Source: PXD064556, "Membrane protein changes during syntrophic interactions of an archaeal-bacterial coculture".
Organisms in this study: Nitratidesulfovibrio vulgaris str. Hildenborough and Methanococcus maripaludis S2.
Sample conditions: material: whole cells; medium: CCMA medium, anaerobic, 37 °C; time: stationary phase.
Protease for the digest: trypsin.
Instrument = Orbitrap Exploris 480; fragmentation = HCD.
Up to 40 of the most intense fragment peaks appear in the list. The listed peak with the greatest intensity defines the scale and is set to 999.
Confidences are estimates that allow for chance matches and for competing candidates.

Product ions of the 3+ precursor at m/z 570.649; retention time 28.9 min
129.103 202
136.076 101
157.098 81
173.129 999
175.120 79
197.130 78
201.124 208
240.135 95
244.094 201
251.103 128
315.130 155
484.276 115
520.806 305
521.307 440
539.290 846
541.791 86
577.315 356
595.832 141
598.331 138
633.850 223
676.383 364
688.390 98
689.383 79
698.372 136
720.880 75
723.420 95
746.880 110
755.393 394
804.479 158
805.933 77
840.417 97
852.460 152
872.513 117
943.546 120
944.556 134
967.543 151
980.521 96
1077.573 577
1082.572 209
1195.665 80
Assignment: VGLSYLPQESSVFKR [99%]
Formula: C78H124N20O23; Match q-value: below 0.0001; Protein match: ABC transporter, ATP-binding protein (DVU_1627, Q72BK8); Protein positions: 79-93
Peak assignments: 129.103 a2 | 136.076 Y immonium | 157.098 b2 | 175.120 y1 | 539.290 y9++ | 595.832 y10++ | 720.880 y12++ | 723.420 y6 | 805.933 y14++ | 852.460 y7 | 980.521 y8 | 1077.573 y9